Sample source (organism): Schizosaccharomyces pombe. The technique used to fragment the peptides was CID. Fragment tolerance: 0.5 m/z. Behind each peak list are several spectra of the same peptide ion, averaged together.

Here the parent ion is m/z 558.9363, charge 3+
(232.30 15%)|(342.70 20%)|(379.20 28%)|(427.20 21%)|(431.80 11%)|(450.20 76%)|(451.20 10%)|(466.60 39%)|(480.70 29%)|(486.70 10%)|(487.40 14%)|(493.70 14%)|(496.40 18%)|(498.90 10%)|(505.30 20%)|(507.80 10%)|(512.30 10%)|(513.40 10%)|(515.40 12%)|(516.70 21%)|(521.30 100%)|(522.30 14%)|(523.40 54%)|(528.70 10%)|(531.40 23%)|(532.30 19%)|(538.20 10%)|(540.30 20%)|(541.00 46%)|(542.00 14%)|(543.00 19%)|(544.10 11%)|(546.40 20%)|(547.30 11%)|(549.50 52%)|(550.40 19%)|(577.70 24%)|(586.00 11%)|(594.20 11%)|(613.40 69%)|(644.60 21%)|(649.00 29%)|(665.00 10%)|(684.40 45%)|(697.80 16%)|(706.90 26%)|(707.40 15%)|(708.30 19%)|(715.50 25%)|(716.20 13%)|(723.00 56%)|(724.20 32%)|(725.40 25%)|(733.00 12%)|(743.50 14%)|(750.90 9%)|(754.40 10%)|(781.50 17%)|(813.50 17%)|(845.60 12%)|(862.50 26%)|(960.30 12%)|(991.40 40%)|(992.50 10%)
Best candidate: YVQNPLFEYAAM(ox)GR
Assignment confidence: 99%
Modified residues: oxidation on M12 | Chemical formula: C76H111N19O22S | Theoretical neutral mass: 1673.7872 Da | Share of listed intensity explained: 43% | Backbone bonds with an ion: 10 of 13 | Protein match: Transcription elongation factor spt6 (spt6, Q09915) | Position in protein: 809-822 | Protein's organism: Schizosaccharomyces pombe
Peak annotations: 232.30 (y2), 379.20 (y3), 450.20 (y4), 521.30 (y5), 684.40 (y6), 342.70 (y6^2), 480.70 (y8^2), 586.00 (y10^2), 706.90 (y12^2), 505.30 (b4), 715.50 (b6), 862.50 (b7), 431.80 (b7^2), 991.40 (b8), 496.40 (b8^2), 613.40 (b10^2), 649.00 (b11^2), 750.90 (b13^2), 451.20 (y4 iso1), 522.30 (y5 iso1), 992.50 (b8 iso1)